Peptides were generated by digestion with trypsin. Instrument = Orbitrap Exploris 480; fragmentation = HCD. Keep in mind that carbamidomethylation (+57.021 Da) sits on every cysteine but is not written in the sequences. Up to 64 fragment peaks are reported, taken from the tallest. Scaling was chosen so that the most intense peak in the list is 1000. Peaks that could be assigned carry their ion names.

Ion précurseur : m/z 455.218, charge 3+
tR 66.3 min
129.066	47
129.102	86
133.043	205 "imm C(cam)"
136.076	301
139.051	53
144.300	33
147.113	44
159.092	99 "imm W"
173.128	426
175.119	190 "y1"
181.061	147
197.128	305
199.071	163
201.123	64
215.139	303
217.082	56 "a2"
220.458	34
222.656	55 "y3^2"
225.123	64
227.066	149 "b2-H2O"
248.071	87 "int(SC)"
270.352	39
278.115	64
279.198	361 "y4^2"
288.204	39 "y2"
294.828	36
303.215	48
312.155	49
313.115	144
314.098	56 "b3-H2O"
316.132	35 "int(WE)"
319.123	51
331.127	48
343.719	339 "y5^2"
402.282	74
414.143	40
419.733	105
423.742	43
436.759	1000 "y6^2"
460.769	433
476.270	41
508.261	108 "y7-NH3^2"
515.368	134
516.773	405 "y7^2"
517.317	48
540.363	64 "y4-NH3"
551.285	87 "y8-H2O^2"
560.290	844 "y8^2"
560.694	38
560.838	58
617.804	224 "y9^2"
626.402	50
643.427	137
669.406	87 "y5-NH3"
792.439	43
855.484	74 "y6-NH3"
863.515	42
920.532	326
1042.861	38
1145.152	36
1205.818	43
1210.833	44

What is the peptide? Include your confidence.
* EDSCWELRLR (prob. 0.99)

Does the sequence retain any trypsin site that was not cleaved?
1; cleavage was missed after R8.